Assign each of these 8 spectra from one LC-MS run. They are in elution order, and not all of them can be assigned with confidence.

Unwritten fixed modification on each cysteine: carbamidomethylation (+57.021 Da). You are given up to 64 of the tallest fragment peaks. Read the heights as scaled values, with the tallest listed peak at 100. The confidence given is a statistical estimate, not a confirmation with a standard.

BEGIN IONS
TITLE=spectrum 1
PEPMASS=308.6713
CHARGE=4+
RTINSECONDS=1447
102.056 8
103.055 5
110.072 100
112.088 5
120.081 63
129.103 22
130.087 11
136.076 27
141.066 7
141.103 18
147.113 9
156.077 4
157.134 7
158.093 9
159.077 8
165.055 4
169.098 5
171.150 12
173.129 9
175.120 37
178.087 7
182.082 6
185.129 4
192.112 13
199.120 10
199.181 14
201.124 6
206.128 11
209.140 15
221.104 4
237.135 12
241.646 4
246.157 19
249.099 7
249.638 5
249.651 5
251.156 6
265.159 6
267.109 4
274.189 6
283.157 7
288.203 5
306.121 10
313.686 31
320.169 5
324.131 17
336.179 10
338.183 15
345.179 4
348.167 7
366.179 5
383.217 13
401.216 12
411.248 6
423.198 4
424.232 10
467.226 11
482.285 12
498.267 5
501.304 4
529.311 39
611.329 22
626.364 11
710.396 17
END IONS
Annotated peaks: 175.120 = y1+, 246.157 = y2+, 383.217 = y3+, 192.112 = y3++, 482.285 = y4+, 241.646 = y4++, 611.329 = y5+, 710.396 = y6+, 424.232 = y7++, 283.157 = y7+++, 345.179 = y9+++, 158.093 = y1-NH3+, 171.150 = a2+, 306.121 = GEH-H2O internal, 324.131 = GEH internal, 348.167 = EHV-H2O internal, 366.179 = EHV internal, 423.198 = VGEH internal, 102.056 = immonium E, 110.072 = immonium H, 112.088 = immonium R-NH3
First choice: VVGEHVEVHAR
Est. probability: 99%
Close rivals: none in contention
Bonds covered: 8 of 10
Precursor neutral mass: 1230.656 Da
Stretches of unproven order: G3-E4

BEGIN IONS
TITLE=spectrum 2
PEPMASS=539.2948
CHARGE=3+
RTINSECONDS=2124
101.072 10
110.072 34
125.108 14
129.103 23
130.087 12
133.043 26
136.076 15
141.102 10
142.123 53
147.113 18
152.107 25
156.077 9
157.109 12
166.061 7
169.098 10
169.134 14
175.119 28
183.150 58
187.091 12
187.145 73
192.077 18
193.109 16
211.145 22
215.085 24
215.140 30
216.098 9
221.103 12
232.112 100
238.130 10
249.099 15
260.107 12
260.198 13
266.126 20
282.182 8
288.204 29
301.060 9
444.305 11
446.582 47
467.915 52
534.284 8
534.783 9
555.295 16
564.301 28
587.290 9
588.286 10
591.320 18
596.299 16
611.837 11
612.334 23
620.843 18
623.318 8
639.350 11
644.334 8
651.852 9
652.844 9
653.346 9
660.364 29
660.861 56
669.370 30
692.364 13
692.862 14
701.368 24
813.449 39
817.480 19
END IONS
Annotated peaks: 175.119 = y1+, 288.204 = y2+, 444.305 = y3+, 596.299 = y9++, 652.844 = y10++, 701.368 = y11++, 467.915 = y11+++, 215.140 = b2+, 157.109 = y1-H2O+, 564.301 = y9-CH4SO++, 587.290 = y9-H2O++, 620.843 = y10-CH4SO++, 644.334 = y10-NH3++, 669.370 = y11-CH4SO++, 692.364 = y11-H2O++, 692.862 = y11-NH3++, 187.145 = a2+, 653.346 = y10++ isotope
First choice: LTPLAEEM[+15.9949]RDRLR
Est. probability: 98%
Close rivals: none in contention
Bonds covered: 6 of 12
Precursor neutral mass: 1614.863 Da
Stretches of unproven order: L1-T2, A5-D10

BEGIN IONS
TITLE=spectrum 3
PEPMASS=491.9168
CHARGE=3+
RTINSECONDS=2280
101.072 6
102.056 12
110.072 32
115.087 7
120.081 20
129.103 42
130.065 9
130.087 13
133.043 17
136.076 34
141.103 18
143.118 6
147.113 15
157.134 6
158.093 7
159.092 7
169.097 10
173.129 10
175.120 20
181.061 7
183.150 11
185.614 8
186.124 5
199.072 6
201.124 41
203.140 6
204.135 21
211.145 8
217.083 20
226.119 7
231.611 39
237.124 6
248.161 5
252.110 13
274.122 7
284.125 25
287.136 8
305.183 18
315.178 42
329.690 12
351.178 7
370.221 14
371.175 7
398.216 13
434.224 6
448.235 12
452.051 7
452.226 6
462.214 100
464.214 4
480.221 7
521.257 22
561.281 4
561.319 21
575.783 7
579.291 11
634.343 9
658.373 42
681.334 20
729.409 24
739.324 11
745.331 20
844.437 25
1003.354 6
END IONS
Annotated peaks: 175.120 = y1+, 448.235 = y3+, 561.319 = y4+, 658.373 = y5+, 329.690 = y5++, 729.409 = y6+, 844.437 = y7+, 315.178 = b3+, 158.093 = b3++, 462.214 = b4+, 231.611 = b4++, 745.331 = b7+, 398.216 = b4-CH4SO+, 681.334 = b7-CH4SO+, 284.125 = PAD internal, 371.175 = PLC internal, 133.043 = immonium C(cam)
First choice: RSAM[+15.9949]PADAPLCLR
Est. probability: 99%
Close rivals: none in contention
Bonds covered: 8 of 12
Precursor neutral mass: 1472.729 Da
Stretches of unproven order: R1-A3, P5-A6, C11-L12

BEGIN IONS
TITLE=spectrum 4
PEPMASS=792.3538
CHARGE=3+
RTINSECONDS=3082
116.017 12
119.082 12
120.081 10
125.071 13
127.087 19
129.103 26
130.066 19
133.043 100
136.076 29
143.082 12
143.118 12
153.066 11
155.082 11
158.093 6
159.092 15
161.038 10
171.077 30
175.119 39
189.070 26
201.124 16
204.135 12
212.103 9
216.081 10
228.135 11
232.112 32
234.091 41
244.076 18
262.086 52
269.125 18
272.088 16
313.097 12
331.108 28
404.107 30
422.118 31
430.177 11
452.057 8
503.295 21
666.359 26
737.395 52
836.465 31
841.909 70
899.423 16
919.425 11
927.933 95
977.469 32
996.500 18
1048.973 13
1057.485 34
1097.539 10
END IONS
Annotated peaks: none
First choice: unknown
Precursor neutral mass: 2374.040 Da

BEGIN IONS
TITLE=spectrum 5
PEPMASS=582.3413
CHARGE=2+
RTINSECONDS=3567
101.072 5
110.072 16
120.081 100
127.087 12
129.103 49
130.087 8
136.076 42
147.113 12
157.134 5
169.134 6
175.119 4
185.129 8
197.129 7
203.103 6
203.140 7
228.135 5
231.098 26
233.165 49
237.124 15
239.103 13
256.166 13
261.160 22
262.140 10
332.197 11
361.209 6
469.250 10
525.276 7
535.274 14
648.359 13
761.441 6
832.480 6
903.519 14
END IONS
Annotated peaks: 147.113 = y1+, 262.140 = y2+, 361.209 = y3+, 535.274 = y5+, 648.359 = y6+, 761.441 = y7+, 832.480 = y8+, 903.519 = y9+, 261.160 = b2+, 332.197 = b3+, 129.103 = y1-H2O+, 130.087 = y1-NH3+, 233.165 = a2+, 157.134 = LA-CO internal, 185.129 = LA internal, 256.166 = LAA internal, 120.081 = immonium F
First choice: FLAAIISSVDK
Est. probability: 99%
Close rivals: none in contention
Bonds covered: 8 of 10
Precursor neutral mass: 1162.668 Da
Stretches of unproven order: F1-L2

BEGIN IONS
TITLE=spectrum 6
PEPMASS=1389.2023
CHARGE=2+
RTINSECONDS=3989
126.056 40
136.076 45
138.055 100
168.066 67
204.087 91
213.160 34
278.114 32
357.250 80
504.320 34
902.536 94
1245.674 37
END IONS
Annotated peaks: 357.250 = y3+, 504.320 = y4+, 902.536 = y8+, 1245.674 = y11+, 213.160 = b2+, 278.114 = YN internal, 136.076 = immonium Y
First choice: IVYNNADGTEINEVEVDPVTTFPLK
Est. probability: 60%
Close rivals: something unlisted (prob. 40%)
Precursor neutral mass: 2776.390 Da

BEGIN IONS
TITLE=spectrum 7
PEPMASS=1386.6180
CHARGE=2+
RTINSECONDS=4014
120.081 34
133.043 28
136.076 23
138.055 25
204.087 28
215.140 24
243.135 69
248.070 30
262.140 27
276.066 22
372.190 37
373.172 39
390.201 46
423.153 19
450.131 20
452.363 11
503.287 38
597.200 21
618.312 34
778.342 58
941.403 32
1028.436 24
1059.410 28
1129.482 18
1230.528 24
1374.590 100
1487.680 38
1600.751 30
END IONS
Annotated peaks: none
First choice: no reliable match
Precursor neutral mass: 2771.221 Da

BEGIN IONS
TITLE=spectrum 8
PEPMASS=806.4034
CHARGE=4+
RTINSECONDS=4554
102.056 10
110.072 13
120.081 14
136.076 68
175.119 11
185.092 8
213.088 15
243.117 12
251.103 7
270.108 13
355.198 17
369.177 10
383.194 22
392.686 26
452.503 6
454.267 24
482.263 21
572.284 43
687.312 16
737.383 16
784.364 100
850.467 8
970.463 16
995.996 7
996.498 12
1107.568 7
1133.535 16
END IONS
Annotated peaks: 175.119 = y1+, 572.284 = y4+, 687.312 = y5+, 784.364 = y6+, 392.686 = y6++, 970.463 = y8+, 1133.535 = y9+, 369.177 = b4+, 482.263 = b5+, 737.383 = b8+, 850.467 = b9+, 1107.568 = b11+, 995.996 = b18++, 454.267 = a5+, 185.092 = PS internal, 213.088 = PD internal, 251.103 = YS internal, 270.108 = PDG internal, 355.198 = GLPS internal, 383.194 = PDGL internal, 102.056 = immonium E, 110.072 = immonium H, 120.081 = immonium F, 136.076 = immonium Y, 996.498 = b18++ isotope
First choice: VPDGLPSALEQLYLEHNNVYSVPDSYFR
Est. probability: 90%
Close rivals: none in contention
Bonds covered: 12 of 27
Precursor neutral mass: 3221.584 Da
Stretches of unproven order: V1-G4, P6-A8, E10-Q11, L12-N18, S21-V22, S25-F27

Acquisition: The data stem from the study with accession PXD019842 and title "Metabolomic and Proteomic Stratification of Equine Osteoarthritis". The sample analysed here came from Equus caballus. Sample details: material: synovial fluid; extract: ProteoMiner depleted. For digestion, trypsin was used. Acquired on Q Exactive.